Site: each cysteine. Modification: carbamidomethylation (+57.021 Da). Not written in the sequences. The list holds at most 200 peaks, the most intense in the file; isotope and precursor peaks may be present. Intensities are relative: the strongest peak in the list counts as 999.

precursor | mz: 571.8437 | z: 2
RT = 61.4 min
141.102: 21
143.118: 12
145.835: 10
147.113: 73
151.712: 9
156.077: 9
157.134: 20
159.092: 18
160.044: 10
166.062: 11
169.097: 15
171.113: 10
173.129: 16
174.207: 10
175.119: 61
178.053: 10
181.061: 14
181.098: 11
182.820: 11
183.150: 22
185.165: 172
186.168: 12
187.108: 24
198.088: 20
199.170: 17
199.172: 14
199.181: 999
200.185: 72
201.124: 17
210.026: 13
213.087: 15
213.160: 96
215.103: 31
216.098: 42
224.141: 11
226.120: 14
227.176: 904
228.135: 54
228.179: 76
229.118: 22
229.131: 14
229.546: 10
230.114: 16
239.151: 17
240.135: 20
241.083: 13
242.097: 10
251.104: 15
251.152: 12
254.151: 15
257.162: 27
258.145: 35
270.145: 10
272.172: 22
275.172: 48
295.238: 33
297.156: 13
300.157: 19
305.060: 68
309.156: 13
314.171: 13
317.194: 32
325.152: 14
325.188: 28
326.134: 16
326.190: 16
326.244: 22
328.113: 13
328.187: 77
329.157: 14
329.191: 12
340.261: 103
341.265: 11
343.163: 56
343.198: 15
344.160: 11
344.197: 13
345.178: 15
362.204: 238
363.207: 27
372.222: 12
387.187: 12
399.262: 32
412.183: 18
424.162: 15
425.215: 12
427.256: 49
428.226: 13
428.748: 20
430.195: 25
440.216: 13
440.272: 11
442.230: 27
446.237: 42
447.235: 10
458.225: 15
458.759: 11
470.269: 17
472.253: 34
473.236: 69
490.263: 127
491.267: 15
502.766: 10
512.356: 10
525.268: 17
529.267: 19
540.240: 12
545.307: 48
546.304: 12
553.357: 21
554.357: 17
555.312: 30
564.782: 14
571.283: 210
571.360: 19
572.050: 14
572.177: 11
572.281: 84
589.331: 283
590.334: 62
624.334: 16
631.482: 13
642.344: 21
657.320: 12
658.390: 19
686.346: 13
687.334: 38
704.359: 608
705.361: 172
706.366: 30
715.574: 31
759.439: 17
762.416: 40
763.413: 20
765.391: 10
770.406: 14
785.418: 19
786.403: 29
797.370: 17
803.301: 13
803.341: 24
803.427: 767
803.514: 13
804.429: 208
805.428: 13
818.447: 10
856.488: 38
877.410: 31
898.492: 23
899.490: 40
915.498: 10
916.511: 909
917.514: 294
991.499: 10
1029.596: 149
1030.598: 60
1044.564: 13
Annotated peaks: 147.113 [y1 +K]; 275.172 [y2 +Q]; 362.204 [y3 +S]; 490.263 [y4 +Q]; 589.331 [y5 +V]; 704.359 [y6 +D]; 803.427 [y7 +V]; 916.511 [y8 +I]; 458.759 [y8 2+]; 1029.596 [y9 +L]; 227.176 [b2 +IL]; 340.261 [b3 +I]; 257.162 [y2-H2O]; 258.145 [y2-NH3]; 344.197 [y3-H2O]; 345.178 [y3-NH3]; 472.253 [y4-H2O]; 473.236 [y4-NH3]; 686.346 [y6-H2O]; 687.334 [y6-NH3]; 785.418 [y7-H2O]; 786.403 [y7-NH3]; 899.490 [y8-NH3]; 199.181 [a2]; 185.165 [internal IV-CO]; 187.108 [internal VD-CO]; 198.088 [internal QS-H2O]; 213.160 [internal IV]; 215.103 [internal VD]; 216.098 [internal QS]; 228.135 [internal VQ]; 314.171 [internal VDV]; 326.244 [internal LIV]; 328.187 [internal IVD]; 343.163 [internal DVQ]; 344.160 [internal QSQ]; 427.256 [internal IVDV]; 430.195 [internal DVQS]; 442.230 [internal VDVQ]; 186.168 [internal IV-CO isotope]; 200.185 [a2 isotope]; 228.179 [b2 isotope]; 329.191 [internal IVD isotope]; 341.265 [b3 isotope]; 363.207 [y3 isotope]; 491.267 [y4 isotope]; 590.334 [y5 isotope]; 705.361 [y6 isotope]; 706.366 [y6 2nd isotope]; 804.429 [y7 isotope]; 805.428 [y7 2nd isotope]; 917.514 [y8 isotope]; 1030.598 [y9 isotope]
Assignment: ILIVDVQSQK (0.99)
Mods: none; Monoisotopic mass: 1141.6707 Da; Mass error: +1.9 ppm; Intensity explained: 78%; From protein: Follistatin-related protein 5 (Fstl5, Q8BFR2); Residues whose order the peaks leave open: none

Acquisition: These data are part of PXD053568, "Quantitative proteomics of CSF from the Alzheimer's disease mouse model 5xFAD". Sample organism: Mus musculus. Sample details: material: cerebrospinal fluid. The protease here was trypsin. The peptide ions were fragmented by HCD; the mass spectrometer was Q Exactive HF.